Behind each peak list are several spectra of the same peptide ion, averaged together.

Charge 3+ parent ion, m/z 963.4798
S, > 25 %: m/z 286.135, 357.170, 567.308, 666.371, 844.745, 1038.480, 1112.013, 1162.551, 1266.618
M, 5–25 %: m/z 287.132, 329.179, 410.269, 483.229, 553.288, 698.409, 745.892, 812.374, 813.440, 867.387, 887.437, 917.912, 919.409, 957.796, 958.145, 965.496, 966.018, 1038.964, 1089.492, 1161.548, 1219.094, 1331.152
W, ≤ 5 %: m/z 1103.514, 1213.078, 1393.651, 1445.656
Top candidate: IDGAPLVFQLTAEMIELEEHGSSHHK, probability 0.90
Calculated monoisotopic mass: 2887.4174 Da
Share of listed intensity explained: 60%
Ions assigned:
| m/z | ion |
|---|---|
| 286.135 | b3 |
| 329.179 | a4 |
| 357.170 | b4 |
| 567.308 | b6 |
| 666.371 | b7 |
| 698.409 | internal PLVFQL |
| 813.440 | b8 |
| 867.387 | y15²⁺ |
| 887.437 | y24³⁺ |
| 917.912 | y16²⁺ |
| 957.796 | precursor-NH3³⁺ |
| 958.145 | precursor-NH3³⁺ 13C |
| 1038.480 | y18²⁺ |
| 1103.514 | y19-NH3²⁺ |
| 1112.013 | y19²⁺ |
| 1161.548 | y20²⁺ |
| 1266.618 | y22²⁺ |

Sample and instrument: The sample was prepared from Zea mays. The technique used to fragment the peptides was CID.